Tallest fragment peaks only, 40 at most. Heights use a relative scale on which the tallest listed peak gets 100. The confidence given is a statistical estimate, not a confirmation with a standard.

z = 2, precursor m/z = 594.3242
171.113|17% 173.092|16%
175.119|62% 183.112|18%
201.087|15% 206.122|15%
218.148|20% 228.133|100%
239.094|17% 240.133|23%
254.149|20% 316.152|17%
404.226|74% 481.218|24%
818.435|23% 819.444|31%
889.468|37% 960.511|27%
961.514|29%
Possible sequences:
1. AGVAADTVVWAK: 90%
Modifications: none
Elemental formula: C54H86N14O16
Calculated monoisotopic mass: 1186.6346 Da
Matched intensity: 56%
Backbone bonds with an ion: 5 of 11
Observed mass: 1186.634 Da
Order not shown by the fragments: A1-V3, D6-V9, A11-K12
Ions assigned:
* 171.11 = internal VA
* 218.15 = y2
* 228.13 = b3
* 404.23 = y3
* 818.44 = y7
* 889.47 = y8
* 960.51 = y9
* 961.51 = y9+i

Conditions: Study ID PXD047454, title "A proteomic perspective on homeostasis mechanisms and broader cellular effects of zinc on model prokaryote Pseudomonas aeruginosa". The biological source of the sample is Pseudomonas aeruginosa PAO1. Experimental condition: material: cells; medium: M9 minimal medium; time: 16 h (mid-log phase). Protease used: trypsin. Source instrument: Q Exactive.